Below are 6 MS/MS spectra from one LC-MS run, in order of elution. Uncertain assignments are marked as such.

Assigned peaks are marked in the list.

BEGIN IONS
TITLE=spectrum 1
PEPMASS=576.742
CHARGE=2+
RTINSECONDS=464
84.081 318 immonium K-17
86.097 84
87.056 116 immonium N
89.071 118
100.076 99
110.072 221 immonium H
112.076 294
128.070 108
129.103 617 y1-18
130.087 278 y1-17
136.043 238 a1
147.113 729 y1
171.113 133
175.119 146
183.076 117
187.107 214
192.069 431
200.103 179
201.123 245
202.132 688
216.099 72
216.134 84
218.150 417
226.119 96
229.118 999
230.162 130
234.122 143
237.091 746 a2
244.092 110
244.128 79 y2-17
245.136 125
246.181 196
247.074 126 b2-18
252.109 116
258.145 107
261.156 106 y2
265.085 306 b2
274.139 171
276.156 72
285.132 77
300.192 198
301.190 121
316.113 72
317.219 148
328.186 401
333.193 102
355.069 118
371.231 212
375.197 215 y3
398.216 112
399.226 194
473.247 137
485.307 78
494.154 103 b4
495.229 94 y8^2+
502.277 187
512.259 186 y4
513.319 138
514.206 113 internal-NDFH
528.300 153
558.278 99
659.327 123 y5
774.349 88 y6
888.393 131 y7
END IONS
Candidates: {"M[Dioxidation]TNDFHNNK": "90%"}
Elemental formula: C46H69N15O18S

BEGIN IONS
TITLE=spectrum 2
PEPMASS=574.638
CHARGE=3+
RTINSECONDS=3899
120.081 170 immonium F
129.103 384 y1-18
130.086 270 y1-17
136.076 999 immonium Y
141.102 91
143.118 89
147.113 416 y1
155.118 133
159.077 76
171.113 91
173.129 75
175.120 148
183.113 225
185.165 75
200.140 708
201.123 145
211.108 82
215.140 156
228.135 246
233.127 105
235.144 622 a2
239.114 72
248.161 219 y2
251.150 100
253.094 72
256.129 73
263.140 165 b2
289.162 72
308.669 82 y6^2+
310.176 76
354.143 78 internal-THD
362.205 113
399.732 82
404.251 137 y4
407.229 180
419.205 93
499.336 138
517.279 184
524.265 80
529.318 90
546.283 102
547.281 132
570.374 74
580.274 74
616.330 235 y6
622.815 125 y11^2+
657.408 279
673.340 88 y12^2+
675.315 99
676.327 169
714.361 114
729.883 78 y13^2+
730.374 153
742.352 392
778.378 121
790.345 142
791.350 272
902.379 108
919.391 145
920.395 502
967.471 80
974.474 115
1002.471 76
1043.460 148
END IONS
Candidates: {"YVITHDKTFPDGVTK isolated at M+1": "99%"}
Elemental formula: C79H121N19O24

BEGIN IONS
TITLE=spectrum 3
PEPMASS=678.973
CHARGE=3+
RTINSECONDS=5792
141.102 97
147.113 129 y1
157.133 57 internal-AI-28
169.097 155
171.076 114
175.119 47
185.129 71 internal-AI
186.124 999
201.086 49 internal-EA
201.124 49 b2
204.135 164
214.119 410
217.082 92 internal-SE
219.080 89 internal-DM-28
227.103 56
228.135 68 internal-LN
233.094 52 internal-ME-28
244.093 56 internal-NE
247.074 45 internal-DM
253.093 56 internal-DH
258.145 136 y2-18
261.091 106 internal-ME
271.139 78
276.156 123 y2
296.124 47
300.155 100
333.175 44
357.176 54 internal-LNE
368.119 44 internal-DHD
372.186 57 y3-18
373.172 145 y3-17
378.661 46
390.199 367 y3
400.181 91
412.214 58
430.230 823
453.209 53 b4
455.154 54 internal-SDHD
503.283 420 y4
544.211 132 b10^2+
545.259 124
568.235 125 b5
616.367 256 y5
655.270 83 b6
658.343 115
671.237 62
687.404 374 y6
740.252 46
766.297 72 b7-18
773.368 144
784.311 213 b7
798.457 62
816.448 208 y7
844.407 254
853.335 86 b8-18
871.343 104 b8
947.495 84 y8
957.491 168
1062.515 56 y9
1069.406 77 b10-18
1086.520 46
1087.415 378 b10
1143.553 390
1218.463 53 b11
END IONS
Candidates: {"LSDHDSESTDMEAILNEK isolated at M+1": "99%"}
Elemental formula: C82H132N22O36S

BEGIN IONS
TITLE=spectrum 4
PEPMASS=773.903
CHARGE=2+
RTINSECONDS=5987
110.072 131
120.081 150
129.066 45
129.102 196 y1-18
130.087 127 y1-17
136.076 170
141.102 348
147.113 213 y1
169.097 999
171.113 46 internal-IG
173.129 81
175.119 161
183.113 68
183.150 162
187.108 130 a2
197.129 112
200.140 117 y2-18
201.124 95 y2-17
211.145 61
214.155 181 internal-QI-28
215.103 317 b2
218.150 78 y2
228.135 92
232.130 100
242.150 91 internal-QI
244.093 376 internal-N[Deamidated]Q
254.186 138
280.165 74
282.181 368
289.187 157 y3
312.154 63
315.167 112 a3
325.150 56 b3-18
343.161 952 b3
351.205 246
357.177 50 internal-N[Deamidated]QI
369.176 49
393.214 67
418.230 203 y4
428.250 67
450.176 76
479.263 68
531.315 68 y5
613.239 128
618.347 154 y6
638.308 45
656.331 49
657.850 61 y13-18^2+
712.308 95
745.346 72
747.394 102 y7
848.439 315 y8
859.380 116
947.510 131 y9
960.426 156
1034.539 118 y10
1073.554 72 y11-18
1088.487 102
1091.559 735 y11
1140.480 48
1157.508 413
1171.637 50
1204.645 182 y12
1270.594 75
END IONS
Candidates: {"VN[Deamidated]QIGSVTESIEAAK": "98%"}
Elemental formula: C65H111N17O26

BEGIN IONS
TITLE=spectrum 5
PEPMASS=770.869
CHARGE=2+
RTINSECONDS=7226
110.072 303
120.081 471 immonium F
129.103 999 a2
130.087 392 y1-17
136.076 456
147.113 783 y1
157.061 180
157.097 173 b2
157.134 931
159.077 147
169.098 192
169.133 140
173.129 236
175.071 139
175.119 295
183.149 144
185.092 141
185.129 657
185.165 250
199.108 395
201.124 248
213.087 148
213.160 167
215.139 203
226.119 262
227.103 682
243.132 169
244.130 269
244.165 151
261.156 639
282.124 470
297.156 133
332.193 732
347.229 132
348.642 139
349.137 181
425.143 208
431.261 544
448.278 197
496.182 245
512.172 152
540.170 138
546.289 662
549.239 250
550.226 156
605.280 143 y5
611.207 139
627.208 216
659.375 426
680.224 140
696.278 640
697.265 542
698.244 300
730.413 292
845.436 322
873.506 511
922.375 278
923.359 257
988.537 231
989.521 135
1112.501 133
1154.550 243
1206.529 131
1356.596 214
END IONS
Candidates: {"GVIEM[Oxidation]ELFEDDVK isolated at M+1": "40%", "something else": "60%"}

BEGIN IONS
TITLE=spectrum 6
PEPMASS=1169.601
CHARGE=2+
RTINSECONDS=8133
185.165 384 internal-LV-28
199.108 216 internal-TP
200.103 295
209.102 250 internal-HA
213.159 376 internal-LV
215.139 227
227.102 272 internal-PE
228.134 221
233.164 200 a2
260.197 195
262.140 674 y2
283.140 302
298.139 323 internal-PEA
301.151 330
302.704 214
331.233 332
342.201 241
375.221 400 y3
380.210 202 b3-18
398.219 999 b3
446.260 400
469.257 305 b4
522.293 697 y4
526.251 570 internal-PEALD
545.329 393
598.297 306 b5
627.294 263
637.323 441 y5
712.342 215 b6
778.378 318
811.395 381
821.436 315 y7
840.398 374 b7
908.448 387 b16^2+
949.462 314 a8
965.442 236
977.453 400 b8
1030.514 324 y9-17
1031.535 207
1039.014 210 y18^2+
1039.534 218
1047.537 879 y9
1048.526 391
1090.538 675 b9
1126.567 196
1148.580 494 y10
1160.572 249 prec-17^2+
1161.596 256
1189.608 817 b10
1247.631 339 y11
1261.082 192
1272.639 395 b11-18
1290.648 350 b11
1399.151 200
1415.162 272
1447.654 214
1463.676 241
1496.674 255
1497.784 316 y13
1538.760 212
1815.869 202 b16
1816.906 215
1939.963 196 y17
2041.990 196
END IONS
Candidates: {"FIHAENQHLVTPEALDFLDK isolated at M+1": "99%"}
Elemental formula: C107H161N27O32

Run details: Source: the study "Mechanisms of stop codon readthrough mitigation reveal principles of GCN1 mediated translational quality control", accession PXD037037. The study's record names Caenorhabditis elegans and Homo sapiens. The protease used was trypsin. Acquired on Q Exactive HF with HCD.